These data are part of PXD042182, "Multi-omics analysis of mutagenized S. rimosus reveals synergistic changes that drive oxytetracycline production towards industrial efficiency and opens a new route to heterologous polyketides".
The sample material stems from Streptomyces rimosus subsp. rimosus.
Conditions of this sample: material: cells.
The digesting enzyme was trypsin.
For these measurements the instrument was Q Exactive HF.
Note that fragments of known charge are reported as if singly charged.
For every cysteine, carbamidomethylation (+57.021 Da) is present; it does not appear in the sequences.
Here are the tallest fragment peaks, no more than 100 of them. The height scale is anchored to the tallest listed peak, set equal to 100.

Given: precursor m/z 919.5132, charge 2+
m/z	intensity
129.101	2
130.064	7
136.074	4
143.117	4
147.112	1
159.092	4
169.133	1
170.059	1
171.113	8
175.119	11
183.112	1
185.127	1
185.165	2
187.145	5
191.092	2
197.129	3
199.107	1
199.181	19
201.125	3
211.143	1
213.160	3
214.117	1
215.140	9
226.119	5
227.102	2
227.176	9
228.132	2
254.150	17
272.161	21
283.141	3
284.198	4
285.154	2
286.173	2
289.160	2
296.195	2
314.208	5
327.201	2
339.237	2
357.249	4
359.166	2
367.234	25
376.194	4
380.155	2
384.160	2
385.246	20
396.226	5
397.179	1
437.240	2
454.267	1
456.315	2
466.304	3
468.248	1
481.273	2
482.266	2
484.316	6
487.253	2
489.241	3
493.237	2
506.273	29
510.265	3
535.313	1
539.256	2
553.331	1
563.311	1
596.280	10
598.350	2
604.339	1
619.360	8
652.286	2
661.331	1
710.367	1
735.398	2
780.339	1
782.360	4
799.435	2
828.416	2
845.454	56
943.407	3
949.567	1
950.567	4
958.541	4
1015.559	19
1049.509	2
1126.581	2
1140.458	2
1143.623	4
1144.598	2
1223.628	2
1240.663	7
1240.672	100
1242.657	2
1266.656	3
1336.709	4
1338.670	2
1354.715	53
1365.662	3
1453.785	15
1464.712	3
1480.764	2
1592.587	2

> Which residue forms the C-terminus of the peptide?
Arginine, R.

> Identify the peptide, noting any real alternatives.
AVTLVNPQGLPEIPAYR (0.99)

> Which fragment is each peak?
Imm-Y at 136.074 | a2+ at 143.117 | b2+ at 171.113 | y1+ at 175.119 | VT-H2O internal at 183.112 | LV-CO internal at 185.165 | TL-CO internal at 187.145 | TL-H2O internal at 197.129 | PE-CO internal at 199.107 | VT internal at 201.125 | LP internal at 211.143 | LV internal at 213.160 | VN internal at 214.117 | TL internal at 215.140 | PQ internal at 226.119 | PE internal at 227.102 | b3-H2O+ at 254.150 | b3+ at 272.161 | PQG internal at 283.141 | VTL-H2O internal at 296.195 | VTL internal at 314.208 | LVN internal at 327.201 | a4+ at 357.249 | b4-H2O+ at 367.234 | b4+ at 385.246 | PQGL internal at 396.226 | PEIP internal at 437.240 | b5-H2O+ at 466.304 | b5+ at 484.316 | y4+ at 506.273 | y10-H2O++ at 563.311 | y5+ at 619.360 | y7+ at 845.454 | y8+ at 958.541 | y9+ at 1015.559 | y10+ at 1143.623 | y11+ at 1240.672 | y12-H2O+ at 1336.709 | y12+ at 1354.715 | y13+ at 1453.785

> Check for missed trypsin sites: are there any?
The peptide contains none.